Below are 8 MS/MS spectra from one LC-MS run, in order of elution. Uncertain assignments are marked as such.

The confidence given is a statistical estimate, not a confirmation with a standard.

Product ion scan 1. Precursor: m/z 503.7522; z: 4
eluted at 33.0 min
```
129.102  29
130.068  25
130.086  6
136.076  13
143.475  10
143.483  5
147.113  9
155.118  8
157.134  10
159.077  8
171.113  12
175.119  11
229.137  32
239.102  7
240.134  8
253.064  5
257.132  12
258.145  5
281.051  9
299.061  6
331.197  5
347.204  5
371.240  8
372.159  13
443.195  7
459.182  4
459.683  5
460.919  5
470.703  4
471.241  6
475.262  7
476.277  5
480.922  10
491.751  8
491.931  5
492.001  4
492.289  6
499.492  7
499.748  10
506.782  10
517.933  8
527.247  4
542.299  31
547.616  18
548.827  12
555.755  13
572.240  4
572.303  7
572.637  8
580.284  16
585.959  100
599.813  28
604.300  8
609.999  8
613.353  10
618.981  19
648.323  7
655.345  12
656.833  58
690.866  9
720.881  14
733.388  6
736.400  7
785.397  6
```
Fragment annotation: 175.119 -> y1+ | 371.240 -> y3+ | 506.782 -> y8++ | 542.299 -> y9++ | 599.813 -> y10++ | 656.833 -> y11++ | 720.881 -> y12++ | 480.922 -> y12+++ | 785.397 -> y13++ | 547.616 -> y14+++ | 585.959 -> y15+++ | 618.981 -> y16+++ | 257.132 -> b2+ | 372.159 -> b3+ | 443.195 -> b4+ | 572.240 -> b5+ | 648.323 -> y11-NH3++ | 130.068 -> a1+ | 229.137 -> a2+ | 499.492 -> prec-NH3++++ | 240.134 -> int(EK-H2O) | 258.145 -> int(EK)
Putative IDs:
1. [+26.0157]-MVDAEKNDANIREEPVR, 80%

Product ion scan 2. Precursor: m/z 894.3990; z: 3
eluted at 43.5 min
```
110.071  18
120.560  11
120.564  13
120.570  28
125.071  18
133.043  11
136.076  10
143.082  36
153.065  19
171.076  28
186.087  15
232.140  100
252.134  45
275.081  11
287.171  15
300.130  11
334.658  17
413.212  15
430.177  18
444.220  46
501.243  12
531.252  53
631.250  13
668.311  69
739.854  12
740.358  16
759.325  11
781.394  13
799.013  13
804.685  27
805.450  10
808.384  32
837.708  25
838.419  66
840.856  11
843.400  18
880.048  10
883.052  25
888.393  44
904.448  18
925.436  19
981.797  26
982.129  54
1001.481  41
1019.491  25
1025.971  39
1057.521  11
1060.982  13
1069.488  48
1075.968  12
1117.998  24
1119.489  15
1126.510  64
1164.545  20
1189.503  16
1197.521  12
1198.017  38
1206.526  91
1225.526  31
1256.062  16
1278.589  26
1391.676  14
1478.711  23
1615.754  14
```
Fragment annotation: 232.140 -> y2+ | 444.220 -> y4+ | 531.252 -> y5+ | 668.311 -> y6+ | 334.658 -> y6++ | 781.394 -> y7+ | 838.419 -> y8+ | 1001.481 -> y9+ | 501.243 -> y9++ | 1164.545 -> y10+ | 1278.589 -> y11+ | 1391.676 -> y12+ | 1478.711 -> y13+ | 739.854 -> y13++ | 1615.754 -> y14+ | 808.384 -> y14++ | 925.436 -> y16++ | 1025.971 -> y18++ | 1069.488 -> y19++ | 1126.510 -> y20++ | 1206.526 -> y21++ | 804.685 -> y21+++ | 1256.062 -> y22++ | 837.708 -> y22+++ | 171.076 -> b2+ | 430.177 -> b4+ | 631.250 -> b6+ | 759.325 -> b14++ | 840.856 -> b15++ | 1075.968 -> b19++ | 1119.489 -> b20++ | 1225.526 -> b22++ | 1060.982 -> y19-NH3++ | 1117.998 -> y20-NH3++ | 1197.521 -> y21-H2O++ | 1198.017 -> y21-NH3++ | 153.065 -> b2-H2O+ | 252.134 -> b3-H2O+ | 143.082 -> a2+ | 888.393 -> prec-H2O+++ | 275.081 -> int(C[+57.0215]N) | 110.071 -> Imm-H | 133.043 -> Imm-C(cam) | 136.076 -> Imm-Y | 740.358 -> y13++ isotope
Putative IDs:
1. [+26.0157]-GSVC[+57.0215]NSSNSFHSLNYYGIHSPDGR, 85%
Modifications: an acetaldehyde adduct on the N-terminus and carbamidomethylation on C4 | Theoretical neutral mass: 2680.1725 Da | Mass error: +1.0 ppm | Backbone bonds with an ion: 18 of 23 | Source protein: Condensin complex subunit dpy-26 (dpy-26, G5EGE9)

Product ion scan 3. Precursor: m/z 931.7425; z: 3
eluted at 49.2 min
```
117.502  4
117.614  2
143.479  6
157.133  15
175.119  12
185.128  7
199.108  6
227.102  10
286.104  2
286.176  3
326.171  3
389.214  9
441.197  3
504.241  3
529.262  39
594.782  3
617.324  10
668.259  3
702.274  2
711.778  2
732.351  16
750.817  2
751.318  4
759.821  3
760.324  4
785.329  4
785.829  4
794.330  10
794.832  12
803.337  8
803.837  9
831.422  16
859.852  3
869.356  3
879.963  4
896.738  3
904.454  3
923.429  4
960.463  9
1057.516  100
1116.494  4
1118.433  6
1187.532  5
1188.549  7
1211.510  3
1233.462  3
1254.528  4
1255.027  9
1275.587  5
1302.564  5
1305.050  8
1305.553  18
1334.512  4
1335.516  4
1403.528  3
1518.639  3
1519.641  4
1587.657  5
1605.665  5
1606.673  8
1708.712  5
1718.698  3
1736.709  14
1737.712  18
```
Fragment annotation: 175.119 -> y1+ | 389.214 -> y3+ | 504.241 -> y4+ | 617.324 -> y5+ | 732.351 -> y6+ | 831.422 -> y7+ | 960.463 -> y8+ | 1057.516 -> y9+ | 529.262 -> y9++ | 1188.549 -> y10+ | 594.782 -> y10++ | 1275.587 -> y11+ | 1254.528 -> y22++ | 1305.050 -> y23++ | 185.128 -> b2+ | 286.176 -> b3+ | 1116.494 -> b10+ | 1187.532 -> b11+ | 1302.564 -> b12+ | 1518.639 -> b14+ | 759.821 -> b14++ | 1605.665 -> b15+ | 803.337 -> b15++ | 1736.709 -> b16+ | 1211.510 -> y21-NH3++ | 750.817 -> b14-H2O++ | 1587.657 -> b15-H2O+ | 794.330 -> b15-H2O++ | 1718.698 -> b16-H2O+ | 859.852 -> b16-H2O++ | 157.133 -> a2+ | 1708.712 -> a16+ | 199.108 -> int(PE-CO) | 227.102 -> int(PE) | 286.104 -> int(TS[-18.0106]D) | 326.171 -> int(PEV) | 441.197 -> int(PEVD) | 751.318 -> b14-H2O++ isotope | 760.324 -> b14++ isotope | 794.832 -> b15-H2O++ isotope | 803.837 -> b15++ isotope | 1255.027 -> y22++ isotope | 1305.553 -> y23++ isotope | 1519.641 -> b14+ isotope | 1606.673 -> b15+ isotope | 1737.712 -> b16+ isotope
Putative IDs:
1. ALTS[-18.0106]DDDRPYADTDSMPEVDLDVDR, 25%
2. ALTSDDD[-18.0106]RPYADTDSMPEVDLDVDR, 20%
3. ALTSD[-18.0106]DDRPYADTDSMPEVDLDVDR, 20%
4. ALTSDD[-18.0106]DRPYADTDSMPEVDLDVDR, 20%
The fragments leave the site open.
Source protein: Chromosome condensation protein dpy-27 (dpy-27, P48996)

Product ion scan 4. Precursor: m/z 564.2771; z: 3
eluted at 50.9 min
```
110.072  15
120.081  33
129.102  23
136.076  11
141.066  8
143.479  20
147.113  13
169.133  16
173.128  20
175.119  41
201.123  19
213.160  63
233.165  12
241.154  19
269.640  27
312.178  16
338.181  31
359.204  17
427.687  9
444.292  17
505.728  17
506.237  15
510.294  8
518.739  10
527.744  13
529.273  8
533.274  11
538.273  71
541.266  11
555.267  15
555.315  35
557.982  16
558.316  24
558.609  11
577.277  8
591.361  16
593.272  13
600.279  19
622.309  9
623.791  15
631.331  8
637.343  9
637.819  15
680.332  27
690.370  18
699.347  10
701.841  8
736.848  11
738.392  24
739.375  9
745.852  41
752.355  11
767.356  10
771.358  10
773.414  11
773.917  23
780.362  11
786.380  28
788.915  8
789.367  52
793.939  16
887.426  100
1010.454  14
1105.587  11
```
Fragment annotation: 175.119 -> y1+ | 312.178 -> y2+ | 538.273 -> y4+ | 269.640 -> y4++ | 637.343 -> y5+ | 738.392 -> y6+ | 623.791 -> y10++ | 680.332 -> y11++ | 745.852 -> y12++ | 789.367 -> y13++ | 201.123 -> b2+ | 736.848 -> y12-H2O++ | 780.362 -> y13-H2O++ | 173.128 -> a2+ | 110.072 -> Imm-H
Putative IDs:
1. LSMIIEEVTVPEHR with a calcium ion in place of two protons (+37.947 Da) (unlocalised), 90%
Source protein: Condensin complex subunit capg-1 (capg-1, G5EFJ4)

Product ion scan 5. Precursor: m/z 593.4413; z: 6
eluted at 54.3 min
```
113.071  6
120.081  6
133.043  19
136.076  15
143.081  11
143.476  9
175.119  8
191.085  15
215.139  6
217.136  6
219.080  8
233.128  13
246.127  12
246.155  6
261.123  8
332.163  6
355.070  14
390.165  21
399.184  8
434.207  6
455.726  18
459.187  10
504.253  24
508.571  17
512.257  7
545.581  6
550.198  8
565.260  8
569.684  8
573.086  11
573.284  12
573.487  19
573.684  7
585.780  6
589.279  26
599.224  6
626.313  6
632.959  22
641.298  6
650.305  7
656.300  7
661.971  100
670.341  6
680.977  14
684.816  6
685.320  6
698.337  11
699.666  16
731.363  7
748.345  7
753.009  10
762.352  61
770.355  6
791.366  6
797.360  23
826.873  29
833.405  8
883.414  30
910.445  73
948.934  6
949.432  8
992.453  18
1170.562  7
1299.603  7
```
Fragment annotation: 175.119 -> y1+ | 246.155 -> y2+ | 512.257 -> y4+ | 641.298 -> y5+ | 762.352 -> y12++ | 508.571 -> y12+++ | 826.873 -> y13++ | 883.414 -> y14++ | 589.279 -> y14+++ | 948.934 -> y15++ | 632.959 -> y15+++ | 992.453 -> y16++ | 661.971 -> y16+++ | 699.666 -> y17+++ | 753.009 -> y18+++ | 599.224 -> b5+ | 797.360 -> b7+ | 399.184 -> b7++ | 910.445 -> b8+ | 455.726 -> b8++ | 504.253 -> b9++ | 1170.562 -> b10+ | 585.780 -> b10++ | 1299.603 -> b11+ | 650.305 -> b11++ | 191.085 -> int(SM-CO) | 219.080 -> int(SM) | 233.128 -> int(PY-CO) | 261.123 -> int(PY) | 332.163 -> int(ISM) | 390.165 -> int(PYE) | 550.198 -> int(PYEC[+57.0215]) | 133.043 -> Imm-C(cam) | 136.076 -> Imm-Y | 949.432 -> y15++ isotope
Putative IDs:
1. MTDGH[+57.0215]VVLPYEC[+57.0215]ISMIEPHREAYEEHEAR, 35%
2. MTD[+57.0215]GHVVLPYEC[+57.0215]ISMIEPHREAYEEHEAR, 15%
3. [+57.0215]-MTDGHVVLPYEC[+57.0215]ISMIEPHREAYEEHEAR, 15%
4. M[+57.0215]TDGHVVLPYEC[+57.0215]ISMIEPHREAYEEHEAR, 5%
The fragments leave the site open.

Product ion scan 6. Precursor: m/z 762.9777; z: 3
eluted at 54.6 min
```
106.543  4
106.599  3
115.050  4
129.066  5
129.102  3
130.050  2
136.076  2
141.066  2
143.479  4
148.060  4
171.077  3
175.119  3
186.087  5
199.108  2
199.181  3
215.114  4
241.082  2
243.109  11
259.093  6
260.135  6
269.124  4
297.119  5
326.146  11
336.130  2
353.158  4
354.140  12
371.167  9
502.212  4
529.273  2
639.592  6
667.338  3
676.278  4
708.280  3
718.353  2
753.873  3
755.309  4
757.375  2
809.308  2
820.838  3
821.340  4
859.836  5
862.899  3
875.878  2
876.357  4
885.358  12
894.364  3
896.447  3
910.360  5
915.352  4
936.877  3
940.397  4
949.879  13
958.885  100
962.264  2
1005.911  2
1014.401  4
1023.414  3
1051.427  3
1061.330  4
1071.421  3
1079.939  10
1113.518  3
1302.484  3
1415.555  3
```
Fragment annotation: 148.060 -> y1+ | 962.264 -> y7+ | 1061.330 -> y8+ | 1302.484 -> y11+ | 1415.555 -> y12+ | 129.066 -> b2+ | 186.087 -> b3+ | 243.109 -> b4+ | 371.167 -> b5+ | 1113.518 -> b13+ | 130.050 -> y1-H2O+ | 259.093 -> y2-H2O+ | 353.158 -> b5-H2O+ | 354.140 -> b5-NH3+ | 215.114 -> a4+ | 502.212 -> int(PTTSD)
Putative IDs:
1. GAGGQPTTSDLGAIVEEEEMEE and a calcium ion in place of two protons (+37.947 Da), position not fixed by the fragments, 40%

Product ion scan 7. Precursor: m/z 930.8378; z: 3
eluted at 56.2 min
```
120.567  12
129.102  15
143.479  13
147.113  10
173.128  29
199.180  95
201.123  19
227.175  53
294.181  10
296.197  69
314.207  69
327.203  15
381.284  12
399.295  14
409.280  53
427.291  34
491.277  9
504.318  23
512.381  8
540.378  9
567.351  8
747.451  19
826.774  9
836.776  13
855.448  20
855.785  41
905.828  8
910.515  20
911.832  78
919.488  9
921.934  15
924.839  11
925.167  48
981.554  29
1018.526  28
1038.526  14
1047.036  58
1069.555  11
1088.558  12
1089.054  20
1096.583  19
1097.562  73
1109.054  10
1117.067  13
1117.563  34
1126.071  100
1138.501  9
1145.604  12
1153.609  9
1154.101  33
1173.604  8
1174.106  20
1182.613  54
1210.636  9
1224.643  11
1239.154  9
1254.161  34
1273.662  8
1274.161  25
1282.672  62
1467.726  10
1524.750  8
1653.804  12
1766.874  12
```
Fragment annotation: 147.113 -> y1+ | 294.181 -> y2+ | 504.318 -> y4+ | 747.451 -> y6+ | 910.515 -> y7+ | 981.554 -> y8+ | 491.277 -> y8++ | 1096.583 -> y9+ | 1224.643 -> y10+ | 1467.726 -> y12+ | 1766.874 -> y14+ | 1047.036 -> y17++ | 1097.562 -> y18++ | 1126.071 -> y19++ | 1182.613 -> y20++ | 1239.154 -> y21++ | 1282.672 -> y22++ | 855.448 -> y22+++ | 227.175 -> b2+ | 314.207 -> b3+ | 427.291 -> b4+ | 540.378 -> b5+ | 129.102 -> y1-H2O+ | 1038.526 -> y17-NH3++ | 1088.558 -> y18-H2O++ | 1089.054 -> y18-NH3++ | 1117.067 -> y19-H2O++ | 1117.563 -> y19-NH3++ | 1173.604 -> y20-H2O++ | 1174.106 -> y20-NH3++ | 1273.662 -> y22-H2O++ | 1274.161 -> y22-NH3++ | 296.197 -> b3-H2O+ | 409.280 -> b4-H2O+ | 199.180 -> a2+ | 399.295 -> a4+ | 512.381 -> a5+ | 924.839 -> prec-H2O+++ | 925.167 -> prec-NH3+++ | 173.128 -> int(IS-CO) | 201.123 -> int(IS) | 327.203 -> int(PTK) | 855.785 -> y22+++ isotope
Putative IDs:
1. IISILGTPTKLE[+57.0215]NEQDAYSRPLFK, 40%
2. IISILGTPTKLENE[+57.0215]QDAYSRPLFK, 30%
The fragments leave the site open.

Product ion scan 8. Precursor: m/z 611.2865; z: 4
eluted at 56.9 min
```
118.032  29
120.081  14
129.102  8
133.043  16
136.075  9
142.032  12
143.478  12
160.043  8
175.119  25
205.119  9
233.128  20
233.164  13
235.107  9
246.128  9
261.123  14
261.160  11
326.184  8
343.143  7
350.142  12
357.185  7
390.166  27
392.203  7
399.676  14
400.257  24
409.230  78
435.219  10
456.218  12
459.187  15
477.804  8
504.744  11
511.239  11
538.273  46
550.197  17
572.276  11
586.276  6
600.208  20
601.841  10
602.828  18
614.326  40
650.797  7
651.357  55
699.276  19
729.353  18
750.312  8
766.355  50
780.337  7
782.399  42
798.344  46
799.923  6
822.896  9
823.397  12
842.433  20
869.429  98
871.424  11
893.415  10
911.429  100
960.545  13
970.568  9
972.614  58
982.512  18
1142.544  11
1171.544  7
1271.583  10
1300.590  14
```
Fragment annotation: 175.119 -> y1+ | 409.230 -> y3+ | 205.119 -> y3++ | 538.273 -> y4+ | 651.357 -> y5+ | 326.184 -> y5++ | 782.399 -> y6+ | 869.429 -> y7+ | 435.219 -> y7++ | 982.512 -> y8+ | 1142.544 -> y9+ | 1271.583 -> y10+ | 766.355 -> y12++ | 511.239 -> y12+++ | 822.896 -> y13++ | 600.208 -> b5+ | 699.276 -> b6+ | 350.142 -> b6++ | 798.344 -> b7+ | 399.676 -> b7++ | 911.429 -> b8+ | 456.218 -> b8++ | 504.744 -> b9++ | 1171.544 -> b10+ | 586.276 -> b10++ | 1300.590 -> b11+ | 650.797 -> b11++ | 392.203 -> y3-NH3+ | 780.337 -> b7-H2O+ | 893.415 -> b8-H2O+ | 233.128 -> int(PY-CO) | 261.123 -> int(PY) | 390.166 -> int(PYE) | 550.197 -> int(PYEC[+57.0215]) | 750.312 -> int(PYEC[+57.0215]IS) | 133.043 -> Imm-C(cam) | 136.075 -> Imm-Y | 823.397 -> y13++ isotope
Putative IDs:
1. [+42.0106]-M[+15.9949]TDGHVVLPYEC[+57.0215]ISMIEPHR, 30%

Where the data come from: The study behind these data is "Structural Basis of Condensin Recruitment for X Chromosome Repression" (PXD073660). Biological source: Caenorhabditis elegans. The digest was prepared with trypsin. Source instrument: Orbitrap Ascend.